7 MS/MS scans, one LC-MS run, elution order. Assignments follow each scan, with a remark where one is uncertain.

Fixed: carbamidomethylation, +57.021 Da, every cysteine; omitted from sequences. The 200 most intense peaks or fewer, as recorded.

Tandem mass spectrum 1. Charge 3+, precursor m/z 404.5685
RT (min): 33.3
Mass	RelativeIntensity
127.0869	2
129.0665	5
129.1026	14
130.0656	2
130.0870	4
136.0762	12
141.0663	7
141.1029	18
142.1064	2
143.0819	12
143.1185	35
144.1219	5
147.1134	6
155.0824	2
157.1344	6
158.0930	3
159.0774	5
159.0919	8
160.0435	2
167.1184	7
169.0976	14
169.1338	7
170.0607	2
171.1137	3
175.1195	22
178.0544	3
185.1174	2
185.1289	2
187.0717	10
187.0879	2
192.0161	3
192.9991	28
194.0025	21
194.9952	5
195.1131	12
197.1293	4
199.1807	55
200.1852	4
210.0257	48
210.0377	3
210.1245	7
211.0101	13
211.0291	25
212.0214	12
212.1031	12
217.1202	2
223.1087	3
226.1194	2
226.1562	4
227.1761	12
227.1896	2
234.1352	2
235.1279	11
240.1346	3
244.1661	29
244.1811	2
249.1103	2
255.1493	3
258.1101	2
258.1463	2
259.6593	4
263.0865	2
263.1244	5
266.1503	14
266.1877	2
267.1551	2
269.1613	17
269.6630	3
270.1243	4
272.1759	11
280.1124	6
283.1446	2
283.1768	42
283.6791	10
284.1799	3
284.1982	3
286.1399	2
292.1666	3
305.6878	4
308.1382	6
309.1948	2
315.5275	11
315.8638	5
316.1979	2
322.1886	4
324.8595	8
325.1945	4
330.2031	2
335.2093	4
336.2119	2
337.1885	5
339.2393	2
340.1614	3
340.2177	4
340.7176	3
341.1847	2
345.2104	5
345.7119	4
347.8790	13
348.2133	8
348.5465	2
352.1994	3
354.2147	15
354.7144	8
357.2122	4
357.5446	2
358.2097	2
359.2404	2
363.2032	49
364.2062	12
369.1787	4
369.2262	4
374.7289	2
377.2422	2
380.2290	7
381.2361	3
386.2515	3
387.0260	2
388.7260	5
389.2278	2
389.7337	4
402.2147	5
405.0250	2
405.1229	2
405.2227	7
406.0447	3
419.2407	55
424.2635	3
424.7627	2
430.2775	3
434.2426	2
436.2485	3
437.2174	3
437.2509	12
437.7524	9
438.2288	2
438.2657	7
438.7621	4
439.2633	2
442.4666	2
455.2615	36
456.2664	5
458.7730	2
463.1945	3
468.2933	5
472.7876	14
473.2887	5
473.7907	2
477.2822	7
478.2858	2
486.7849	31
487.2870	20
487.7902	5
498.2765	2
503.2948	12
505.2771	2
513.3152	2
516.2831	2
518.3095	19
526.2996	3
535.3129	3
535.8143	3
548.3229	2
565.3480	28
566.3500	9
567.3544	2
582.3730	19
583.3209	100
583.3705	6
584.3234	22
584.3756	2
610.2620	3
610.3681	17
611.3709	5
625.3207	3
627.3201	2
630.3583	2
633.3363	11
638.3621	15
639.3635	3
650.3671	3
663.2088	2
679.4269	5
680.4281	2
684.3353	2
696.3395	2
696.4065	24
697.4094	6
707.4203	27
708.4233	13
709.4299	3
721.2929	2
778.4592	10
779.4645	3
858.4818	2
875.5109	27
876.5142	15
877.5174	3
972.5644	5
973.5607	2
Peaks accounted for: 143.0819 b2, 158.0930 y1-NH3, 175.1195 y1, 240.1346 b3, 305.6878 y5 2+, 309.1948 a4, 324.8595 y9 3+, 325.1945 y9 3+ M+1, 337.1885 b4, 345.2104 y6-H2O 2+, 345.7119 y6-H2O 2+ M+1, 354.2147 y6 2+, 354.7144 y6 2+ M+1, 357.2122 y10 3+, 357.5446 y10 3+ M+1, 434.2426 b5, 477.2822 a6, 478.2858 a6 M+1, 486.7849 y9 2+, 487.2870 y9 2+ M+1, 487.7902 y9 2+ M+2, 505.2771 b6, 535.3129 y10 2+, 535.8143 y10 2+ M+1, 610.3681 y5, 611.3709 y5 M+1, 707.4203 y6, 708.4233 y6 M+1, 709.4299 y6 M+2, 778.4592 y7, 779.4645 y7 M+1, 858.4818 y8-NH3, 875.5109 y8, 876.5142 y8 M+1, 877.5174 y8 M+2, 972.5644 y9, 973.5607 y9 M+1
Leading candidate: AAPPPAPE[Dehydrated]PVKR (good)
Share of listed intensity explained: 19%
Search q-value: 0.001

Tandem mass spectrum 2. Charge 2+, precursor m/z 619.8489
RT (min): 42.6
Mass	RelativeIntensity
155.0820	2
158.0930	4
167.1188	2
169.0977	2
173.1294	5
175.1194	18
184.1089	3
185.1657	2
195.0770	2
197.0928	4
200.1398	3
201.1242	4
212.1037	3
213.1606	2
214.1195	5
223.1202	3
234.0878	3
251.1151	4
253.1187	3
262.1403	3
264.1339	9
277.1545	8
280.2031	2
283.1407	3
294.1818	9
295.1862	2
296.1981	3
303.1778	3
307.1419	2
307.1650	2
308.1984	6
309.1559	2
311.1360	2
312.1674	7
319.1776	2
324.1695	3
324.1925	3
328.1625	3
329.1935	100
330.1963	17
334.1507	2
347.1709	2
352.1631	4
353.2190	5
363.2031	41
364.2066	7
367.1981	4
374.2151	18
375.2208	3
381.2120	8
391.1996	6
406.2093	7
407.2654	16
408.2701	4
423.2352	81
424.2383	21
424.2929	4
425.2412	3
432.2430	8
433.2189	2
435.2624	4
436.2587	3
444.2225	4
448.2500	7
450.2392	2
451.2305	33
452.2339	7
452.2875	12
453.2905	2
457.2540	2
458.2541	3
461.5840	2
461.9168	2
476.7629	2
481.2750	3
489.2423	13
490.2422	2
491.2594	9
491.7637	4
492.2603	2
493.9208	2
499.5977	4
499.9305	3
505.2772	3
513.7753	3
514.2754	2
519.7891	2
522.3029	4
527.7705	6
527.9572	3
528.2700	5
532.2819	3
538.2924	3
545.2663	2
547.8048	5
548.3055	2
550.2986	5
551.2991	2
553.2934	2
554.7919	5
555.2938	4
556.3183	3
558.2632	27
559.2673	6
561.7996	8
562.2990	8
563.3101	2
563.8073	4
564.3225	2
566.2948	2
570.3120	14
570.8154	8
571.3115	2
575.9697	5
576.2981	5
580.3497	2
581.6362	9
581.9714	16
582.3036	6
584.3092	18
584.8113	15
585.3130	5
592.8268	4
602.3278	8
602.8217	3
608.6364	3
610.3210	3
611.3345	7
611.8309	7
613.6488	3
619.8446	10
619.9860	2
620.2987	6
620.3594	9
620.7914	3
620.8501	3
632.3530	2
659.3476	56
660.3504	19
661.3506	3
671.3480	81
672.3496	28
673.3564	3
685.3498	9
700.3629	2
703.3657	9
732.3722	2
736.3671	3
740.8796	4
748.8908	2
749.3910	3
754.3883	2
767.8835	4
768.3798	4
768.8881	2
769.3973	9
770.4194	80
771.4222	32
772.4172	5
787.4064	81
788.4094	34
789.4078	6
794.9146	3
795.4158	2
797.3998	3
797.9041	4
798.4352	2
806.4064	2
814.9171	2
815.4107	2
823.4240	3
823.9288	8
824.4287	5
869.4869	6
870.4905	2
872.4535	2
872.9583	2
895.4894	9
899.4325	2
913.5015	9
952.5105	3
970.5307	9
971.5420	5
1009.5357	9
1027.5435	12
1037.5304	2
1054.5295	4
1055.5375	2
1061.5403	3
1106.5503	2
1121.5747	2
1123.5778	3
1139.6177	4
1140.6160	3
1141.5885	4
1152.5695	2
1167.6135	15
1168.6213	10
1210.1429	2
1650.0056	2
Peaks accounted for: 158.0930 y1-NH3, 175.1194 y1, 296.1981 a3, 303.1778 y2, 324.1925 b3, 353.2190 E[Dehydrated]LK internal, 374.2151 y3, 375.2208 y3 M+1, 424.2929 a4, 435.2624 b4-NH3, 452.2875 b4, 453.2905 b4 M+1, 458.2541 y8 2+, 481.2750 E[Dehydrated]LKQ internal, 489.2423 y4, 490.2422 y4 M+1, 561.7996 y10-NH3 2+, 562.2990 y10-NH3 2+ M+1, 570.3120 y10 2+, 570.8154 y10 2+ M+1, 580.3497 b5, 602.3278 y5, 611.3345 precursor-NH3 2+, 611.8309 precursor-NH3 2+ M+1, 619.8446 precursor 2+, 659.3476 y6, 660.3504 y6 M+1, 661.3506 y6 M+2, 769.3973 y7-H2O, 787.4064 y7, 788.4094 y7 M+1, 789.4078 y7 M+2, 1139.6177 y10, 1140.6160 y10 M+1
Leading candidate: VE[Dehydrated]LKQGLDAQR (fair)

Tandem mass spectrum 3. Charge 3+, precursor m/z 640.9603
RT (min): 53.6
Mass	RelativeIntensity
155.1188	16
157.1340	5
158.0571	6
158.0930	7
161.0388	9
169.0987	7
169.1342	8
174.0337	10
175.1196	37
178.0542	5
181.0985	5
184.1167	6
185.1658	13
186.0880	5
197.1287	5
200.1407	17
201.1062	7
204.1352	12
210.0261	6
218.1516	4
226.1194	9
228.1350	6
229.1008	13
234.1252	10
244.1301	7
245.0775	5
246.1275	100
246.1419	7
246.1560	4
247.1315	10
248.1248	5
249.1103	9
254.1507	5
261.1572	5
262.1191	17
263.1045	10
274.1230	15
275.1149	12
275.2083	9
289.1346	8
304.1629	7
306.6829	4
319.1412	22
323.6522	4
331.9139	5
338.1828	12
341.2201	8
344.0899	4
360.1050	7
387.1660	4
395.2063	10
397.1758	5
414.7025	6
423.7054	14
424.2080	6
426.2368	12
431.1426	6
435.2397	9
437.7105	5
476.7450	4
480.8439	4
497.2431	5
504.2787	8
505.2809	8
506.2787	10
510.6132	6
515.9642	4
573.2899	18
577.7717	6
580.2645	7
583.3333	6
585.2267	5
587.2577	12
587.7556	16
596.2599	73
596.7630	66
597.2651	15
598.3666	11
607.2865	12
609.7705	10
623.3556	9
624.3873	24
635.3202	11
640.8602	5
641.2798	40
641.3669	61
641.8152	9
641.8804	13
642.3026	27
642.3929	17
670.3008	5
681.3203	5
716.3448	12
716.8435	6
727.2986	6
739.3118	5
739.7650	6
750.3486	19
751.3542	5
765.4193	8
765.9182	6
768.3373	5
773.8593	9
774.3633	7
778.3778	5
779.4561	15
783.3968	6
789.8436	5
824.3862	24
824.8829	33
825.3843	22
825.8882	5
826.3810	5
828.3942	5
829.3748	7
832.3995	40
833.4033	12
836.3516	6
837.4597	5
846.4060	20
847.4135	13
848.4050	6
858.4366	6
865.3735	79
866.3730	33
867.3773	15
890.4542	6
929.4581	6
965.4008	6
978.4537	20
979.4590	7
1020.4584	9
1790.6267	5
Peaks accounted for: 246.1275 a2, 247.1315 a2 M+1, 274.1230 b2, 275.2083 y2, 360.1050 DDE internal, 414.7025 b7-H2O 2+, 423.7054 b7 2+, 424.2080 b7 2+ M+1, 431.1426 DDEA internal, 435.2397 y3, 506.2787 y4, 635.3202 y5, 716.3448 y12 2+, 716.8435 y12 2+ M+1, 750.3486 y6, 751.3542 y6 M+1, 773.8593 y13 2+, 774.3633 y13 2+ M+1, 824.3862 y14 2+, 824.8829 y14 2+ M+1, 825.3843 y14 2+ M+2, 825.8882 y14 2+ M+3, 828.3942 b7-H2O, 829.3748 b7-NH3, 846.4060 b7, 847.4135 b7 M+1, 865.3735 y7, 866.3730 y7 M+1, 867.3773 y7 M+2, 978.4537 y8, 979.4590 y8 M+1
Leading candidate: CLTDKIDD[Dehydrated]IDDEACKK (good)
Share of listed intensity explained: 33%
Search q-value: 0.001

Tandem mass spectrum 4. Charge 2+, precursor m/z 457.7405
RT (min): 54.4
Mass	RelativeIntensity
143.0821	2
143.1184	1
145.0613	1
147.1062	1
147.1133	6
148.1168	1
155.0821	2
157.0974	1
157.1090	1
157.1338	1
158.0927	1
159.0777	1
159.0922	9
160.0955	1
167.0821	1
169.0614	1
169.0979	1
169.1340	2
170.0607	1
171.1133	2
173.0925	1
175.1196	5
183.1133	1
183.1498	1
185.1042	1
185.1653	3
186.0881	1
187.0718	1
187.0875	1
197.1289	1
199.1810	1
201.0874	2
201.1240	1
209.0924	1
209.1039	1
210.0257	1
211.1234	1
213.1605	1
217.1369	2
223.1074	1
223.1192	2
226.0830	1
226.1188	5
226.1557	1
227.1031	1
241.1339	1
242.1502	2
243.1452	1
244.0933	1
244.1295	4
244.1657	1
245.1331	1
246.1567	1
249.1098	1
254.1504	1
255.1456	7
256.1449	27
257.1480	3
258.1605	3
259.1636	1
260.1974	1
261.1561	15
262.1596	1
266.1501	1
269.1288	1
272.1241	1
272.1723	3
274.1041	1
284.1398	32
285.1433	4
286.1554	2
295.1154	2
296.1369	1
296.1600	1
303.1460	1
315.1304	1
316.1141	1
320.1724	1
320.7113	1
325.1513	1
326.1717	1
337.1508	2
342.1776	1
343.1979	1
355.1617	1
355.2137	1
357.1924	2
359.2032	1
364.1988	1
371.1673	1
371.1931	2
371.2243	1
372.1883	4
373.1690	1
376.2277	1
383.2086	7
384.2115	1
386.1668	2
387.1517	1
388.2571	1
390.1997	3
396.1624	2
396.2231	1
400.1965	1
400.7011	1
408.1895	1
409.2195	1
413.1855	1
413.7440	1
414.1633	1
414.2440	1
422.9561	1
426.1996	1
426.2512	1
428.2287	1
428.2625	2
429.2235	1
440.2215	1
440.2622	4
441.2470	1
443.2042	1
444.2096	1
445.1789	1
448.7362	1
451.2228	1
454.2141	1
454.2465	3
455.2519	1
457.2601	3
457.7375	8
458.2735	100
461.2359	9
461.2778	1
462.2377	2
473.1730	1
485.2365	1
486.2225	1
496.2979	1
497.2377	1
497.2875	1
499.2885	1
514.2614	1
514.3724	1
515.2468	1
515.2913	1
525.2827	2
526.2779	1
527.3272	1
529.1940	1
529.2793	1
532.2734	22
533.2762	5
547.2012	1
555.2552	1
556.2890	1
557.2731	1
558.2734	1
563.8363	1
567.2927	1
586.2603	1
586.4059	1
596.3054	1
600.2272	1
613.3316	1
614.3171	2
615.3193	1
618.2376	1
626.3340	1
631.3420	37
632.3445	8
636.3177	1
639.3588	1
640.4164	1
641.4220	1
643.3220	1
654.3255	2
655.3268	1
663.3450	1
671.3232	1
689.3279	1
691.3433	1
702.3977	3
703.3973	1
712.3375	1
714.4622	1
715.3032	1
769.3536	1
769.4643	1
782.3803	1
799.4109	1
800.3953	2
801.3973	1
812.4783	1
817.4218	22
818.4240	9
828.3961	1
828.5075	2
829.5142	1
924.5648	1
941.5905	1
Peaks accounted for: 143.0821 AA internal, 143.1184 VA-CO internal, 147.1133 y1, 148.1168 y1 M+1, 159.0922 imm. W, 160.0955 imm. W M+1, 171.1133 VA internal, 173.0925 AE-CO internal, 201.0874 AE internal, 226.0830 EN-H2O internal, 242.1502 VAA internal, 243.1452 y2-H2O, 244.0933 EN internal, 244.1295 y2-NH3, 245.1331 y2-NH3 M+1, 256.1449 a2, 257.1480 a2 M+1, 258.1605 WV-CO internal, 259.1636 WV-CO internal M+1, 261.1561 y2, 262.1596 y2 M+1, 272.1241 AAE internal, 284.1398 b2, 285.1433 b2 M+1, 286.1554 WV internal, 315.1304 AEN internal, 355.2137 a3, 357.1924 WVA internal, 371.1931 VAAE internal, 372.1883 y3-H2O, 373.1690 y3-NH3, 383.2086 b3, 384.2115 b3 M+1, 386.1668 AAEN internal, 390.1997 y3, 400.7011 y7-NH3 2+, 426.2512 a4, 428.2287 WVAA internal, 444.2096 y4-NH3, 448.7362 precursor-H2O 2+, 454.2465 b4, 455.2519 b4 M+1, 457.7375 precursor 2+, 461.2359 y4, 462.2377 y4 M+1, 497.2875 a5, 514.2614 y5-H2O, 515.2468 y5-NH3, 525.2827 b5, 532.2734 y5, 533.2762 y5 M+1, 613.3316 y6-H2O, 614.3171 y6-NH3, 615.3193 y6-NH3 M+1, 626.3340 a6, 631.3420 y6, 632.3445 y6 M+1, 636.3177 b6-H2O, 654.3255 b6, 655.3268 b6 M+1, 799.4109 y7-H2O, 800.3953 y7-NH3, 801.3973 y7-NH3 M+1, 817.4218 y7, 818.4240 y7 M+1
Leading candidate: PWVAAENK (firm)
Share of listed intensity explained: 56%
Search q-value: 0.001

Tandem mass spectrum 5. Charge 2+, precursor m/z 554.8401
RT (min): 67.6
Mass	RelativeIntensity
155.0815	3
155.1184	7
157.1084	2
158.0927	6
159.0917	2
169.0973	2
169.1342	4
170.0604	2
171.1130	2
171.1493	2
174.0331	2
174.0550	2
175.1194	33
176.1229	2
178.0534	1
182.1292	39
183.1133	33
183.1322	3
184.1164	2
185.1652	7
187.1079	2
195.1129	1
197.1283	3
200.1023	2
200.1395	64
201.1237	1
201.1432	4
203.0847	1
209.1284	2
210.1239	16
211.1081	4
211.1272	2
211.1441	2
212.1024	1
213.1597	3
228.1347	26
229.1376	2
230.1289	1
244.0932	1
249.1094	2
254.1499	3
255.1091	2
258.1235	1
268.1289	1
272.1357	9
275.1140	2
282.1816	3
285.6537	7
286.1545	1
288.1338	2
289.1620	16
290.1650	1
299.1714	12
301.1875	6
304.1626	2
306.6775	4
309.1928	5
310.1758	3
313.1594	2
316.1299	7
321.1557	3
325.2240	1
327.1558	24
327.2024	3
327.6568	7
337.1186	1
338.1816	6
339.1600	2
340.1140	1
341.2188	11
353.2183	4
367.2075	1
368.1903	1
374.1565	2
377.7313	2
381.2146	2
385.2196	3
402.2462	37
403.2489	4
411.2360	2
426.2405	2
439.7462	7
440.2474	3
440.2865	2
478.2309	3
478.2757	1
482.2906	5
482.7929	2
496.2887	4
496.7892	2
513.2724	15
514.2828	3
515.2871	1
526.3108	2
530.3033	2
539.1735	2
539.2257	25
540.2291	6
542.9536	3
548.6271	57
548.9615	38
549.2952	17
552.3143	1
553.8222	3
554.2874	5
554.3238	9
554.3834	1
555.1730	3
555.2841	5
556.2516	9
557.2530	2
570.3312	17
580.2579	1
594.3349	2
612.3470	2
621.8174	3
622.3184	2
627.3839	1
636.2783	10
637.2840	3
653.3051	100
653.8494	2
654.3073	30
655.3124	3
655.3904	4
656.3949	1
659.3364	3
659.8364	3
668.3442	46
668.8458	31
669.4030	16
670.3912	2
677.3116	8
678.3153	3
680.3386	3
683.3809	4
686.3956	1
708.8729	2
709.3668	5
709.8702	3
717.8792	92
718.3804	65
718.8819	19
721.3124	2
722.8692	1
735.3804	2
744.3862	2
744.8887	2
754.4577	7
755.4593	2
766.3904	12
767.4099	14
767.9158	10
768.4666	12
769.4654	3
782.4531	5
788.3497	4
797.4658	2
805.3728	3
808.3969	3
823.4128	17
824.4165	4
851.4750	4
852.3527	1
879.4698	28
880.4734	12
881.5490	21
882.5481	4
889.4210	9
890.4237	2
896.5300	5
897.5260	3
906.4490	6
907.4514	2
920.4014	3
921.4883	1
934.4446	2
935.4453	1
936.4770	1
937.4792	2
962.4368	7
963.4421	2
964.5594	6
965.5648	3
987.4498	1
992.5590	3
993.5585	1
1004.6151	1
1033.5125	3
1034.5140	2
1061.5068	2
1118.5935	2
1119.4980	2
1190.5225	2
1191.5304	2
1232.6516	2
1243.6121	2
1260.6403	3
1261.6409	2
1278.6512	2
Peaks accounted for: 187.1079 y2-NH3, 200.1395 a2, 201.1432 a2 M+1, 210.1239 b2-H2O, 211.1081 b2-NH3, 211.1272 b2-H2O M+1, 228.1347 b2, 229.1376 b2 M+1, 299.1714 y3-H2O, 341.2188 b3, 440.2865 b4, 496.2887 y5-NH3, 570.3312 y6, 669.4030 y7, 768.4666 y8, 769.4654 y8 M+1, 881.5490 y9, 882.5481 y9 M+1
Leading candidate: NILVVGPVP[Oxidation]GK (speculative); NILVVGP[Oxidation]VPGK (speculative)
The peaks do not settle the modification site.

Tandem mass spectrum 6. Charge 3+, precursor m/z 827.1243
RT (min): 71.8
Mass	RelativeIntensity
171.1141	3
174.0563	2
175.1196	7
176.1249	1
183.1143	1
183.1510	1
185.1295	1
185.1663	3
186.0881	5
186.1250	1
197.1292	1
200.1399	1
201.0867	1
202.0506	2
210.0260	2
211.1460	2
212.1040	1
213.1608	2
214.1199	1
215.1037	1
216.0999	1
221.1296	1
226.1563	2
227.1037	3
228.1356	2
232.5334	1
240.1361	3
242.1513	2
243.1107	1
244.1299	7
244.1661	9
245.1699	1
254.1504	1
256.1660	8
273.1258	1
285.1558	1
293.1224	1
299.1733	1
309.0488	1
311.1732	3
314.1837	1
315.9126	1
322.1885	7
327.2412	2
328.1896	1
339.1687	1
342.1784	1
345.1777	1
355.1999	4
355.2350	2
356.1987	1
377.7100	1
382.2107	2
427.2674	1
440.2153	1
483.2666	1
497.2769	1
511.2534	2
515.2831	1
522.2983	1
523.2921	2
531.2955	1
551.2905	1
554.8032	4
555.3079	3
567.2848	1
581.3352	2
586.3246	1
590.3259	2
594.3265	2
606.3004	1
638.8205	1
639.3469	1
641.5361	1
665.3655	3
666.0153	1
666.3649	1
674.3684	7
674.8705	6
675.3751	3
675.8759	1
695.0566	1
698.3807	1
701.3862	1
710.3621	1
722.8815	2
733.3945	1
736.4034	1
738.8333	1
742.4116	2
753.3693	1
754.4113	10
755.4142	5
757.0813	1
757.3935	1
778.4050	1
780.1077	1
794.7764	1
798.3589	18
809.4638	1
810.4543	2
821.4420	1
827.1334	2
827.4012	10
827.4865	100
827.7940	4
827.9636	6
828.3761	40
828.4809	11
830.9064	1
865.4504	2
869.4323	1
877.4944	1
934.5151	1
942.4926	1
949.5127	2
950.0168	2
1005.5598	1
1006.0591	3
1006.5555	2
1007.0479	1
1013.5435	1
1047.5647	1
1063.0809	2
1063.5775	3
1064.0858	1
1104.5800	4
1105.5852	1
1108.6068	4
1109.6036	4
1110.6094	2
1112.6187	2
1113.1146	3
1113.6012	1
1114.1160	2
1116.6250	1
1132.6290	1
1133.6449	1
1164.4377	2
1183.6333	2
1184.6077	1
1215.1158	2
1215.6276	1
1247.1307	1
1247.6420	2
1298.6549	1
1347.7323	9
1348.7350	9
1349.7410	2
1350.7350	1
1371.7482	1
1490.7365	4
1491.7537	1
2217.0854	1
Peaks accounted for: -
Leading candidate: not identified

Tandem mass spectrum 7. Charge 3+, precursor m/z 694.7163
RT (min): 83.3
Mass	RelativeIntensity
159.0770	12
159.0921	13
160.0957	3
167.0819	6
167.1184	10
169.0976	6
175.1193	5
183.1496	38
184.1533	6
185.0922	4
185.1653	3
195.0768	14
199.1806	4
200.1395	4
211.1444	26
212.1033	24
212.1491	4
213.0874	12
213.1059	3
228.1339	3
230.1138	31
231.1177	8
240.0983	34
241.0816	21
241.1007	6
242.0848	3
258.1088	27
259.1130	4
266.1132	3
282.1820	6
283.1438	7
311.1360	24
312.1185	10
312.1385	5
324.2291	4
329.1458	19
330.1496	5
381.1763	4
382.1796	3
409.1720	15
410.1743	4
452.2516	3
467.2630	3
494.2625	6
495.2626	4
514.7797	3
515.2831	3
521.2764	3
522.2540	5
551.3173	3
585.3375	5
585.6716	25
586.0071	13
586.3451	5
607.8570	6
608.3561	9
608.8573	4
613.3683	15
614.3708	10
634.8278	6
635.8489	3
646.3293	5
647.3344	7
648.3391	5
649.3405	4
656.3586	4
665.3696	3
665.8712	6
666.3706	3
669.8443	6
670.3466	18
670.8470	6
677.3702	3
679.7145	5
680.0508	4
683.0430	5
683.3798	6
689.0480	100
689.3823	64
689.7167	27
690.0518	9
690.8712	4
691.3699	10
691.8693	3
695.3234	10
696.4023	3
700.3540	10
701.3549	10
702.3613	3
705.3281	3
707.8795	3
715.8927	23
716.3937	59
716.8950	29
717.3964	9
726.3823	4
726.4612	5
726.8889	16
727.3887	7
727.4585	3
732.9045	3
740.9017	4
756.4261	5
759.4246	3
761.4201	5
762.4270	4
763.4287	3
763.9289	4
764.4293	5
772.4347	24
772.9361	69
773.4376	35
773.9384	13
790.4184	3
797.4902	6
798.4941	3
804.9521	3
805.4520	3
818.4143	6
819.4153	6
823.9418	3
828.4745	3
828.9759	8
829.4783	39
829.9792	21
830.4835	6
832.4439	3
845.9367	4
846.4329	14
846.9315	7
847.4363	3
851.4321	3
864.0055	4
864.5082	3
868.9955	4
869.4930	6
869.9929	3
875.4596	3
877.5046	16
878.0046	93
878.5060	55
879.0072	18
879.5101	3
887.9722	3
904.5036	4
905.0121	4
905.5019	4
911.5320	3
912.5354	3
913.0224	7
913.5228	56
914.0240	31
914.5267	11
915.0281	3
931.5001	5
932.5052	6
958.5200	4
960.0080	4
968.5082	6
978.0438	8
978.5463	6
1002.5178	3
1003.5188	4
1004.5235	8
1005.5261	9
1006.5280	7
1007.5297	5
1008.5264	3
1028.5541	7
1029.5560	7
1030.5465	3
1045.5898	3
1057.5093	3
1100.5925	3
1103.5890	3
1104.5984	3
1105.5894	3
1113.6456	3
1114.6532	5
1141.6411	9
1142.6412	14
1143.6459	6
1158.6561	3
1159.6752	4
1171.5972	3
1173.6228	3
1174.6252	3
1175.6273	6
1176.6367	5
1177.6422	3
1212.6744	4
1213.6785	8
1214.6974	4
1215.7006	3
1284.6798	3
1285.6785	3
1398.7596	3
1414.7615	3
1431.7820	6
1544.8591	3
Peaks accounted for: 230.1138 a2, 231.1177 a2 M+1, 240.0983 b2-H2O, 241.0816 b2-NH3, 241.1007 b2-H2O M+1, 242.0848 b2-NH3 M+1, 258.1088 b2, 259.1130 b2 M+1, 282.1820 APL internal, 311.1360 b3-H2O, 312.1185 b3-NH3, 312.1385 b3-H2O M+1, 324.2291 PLI internal, 329.1458 b3, 330.1496 b3 M+1, 409.1720 b4-NH3, 410.1743 b4-NH3 M+1, 452.2516 LE[Dehydrated]QV internal, 467.2630 E[Dehydrated]QVK internal, 521.2764 b5-H2O, 522.2540 b5-NH3, 585.3375 y15 3+, 607.8570 y10 2+, 613.3683 y5, 614.3708 y5 M+1, 656.3586 y11-H2O 2+, 665.3696 y11 2+, 669.8443 b12-H2O 2+, 689.0480 precursor-NH3 3+, 689.3823 precursor-NH3 3+ M+1, 689.7167 precursor-NH3 3+ M+2, 690.0518 precursor-NH3 3+ M+3, 696.4023 PLITDR internal, 715.8927 y12 2+, 726.3823 b13-H2O 2+, 763.9289 y13-NH3 2+, 764.4293 y13-NH3 2+ M+1, 772.4347 y13 2+, 797.4902 y7, 798.4941 y7 M+1, 828.9759 y14 2+, 845.9367 b15-H2O 2+, 846.4329 b15-NH3 2+, 846.9315 b15-NH3 2+ M+1, 847.4363 b15-NH3 2+ M+2, 868.9955 y15-NH3 2+, 869.4930 y15-NH3 2+ M+1, 869.9929 y15-NH3 2+ M+2, 877.5046 y15 2+, 904.5036 y16-NH3 2+, 905.0121 y16-NH3 2+ M+1, 911.5320 y8, 912.5354 y8 M+1, 913.0224 y16 2+, 960.0080 b17-NH3 2+, 1214.6974 y10, 1215.7006 y10 M+1
Leading candidate: QEAPLITDRFNALE[Dehydrated]QVKK (fair)

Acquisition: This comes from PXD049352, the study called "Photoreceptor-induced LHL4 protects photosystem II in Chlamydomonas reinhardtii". The material is from Chlamydomonas reinhardtii. Mildly lysed cells crosslinked with DMTMM, thylakoids purified and separated by BN-PAGE; LHL4 bands excised, re-crosslinked, in-gel digested; 180 min LC gradient, Orbitrap Exploris 480, stepped HCD, charge 3-8. The digestion used trypsin. Recorded on Orbitrap Exploris 480.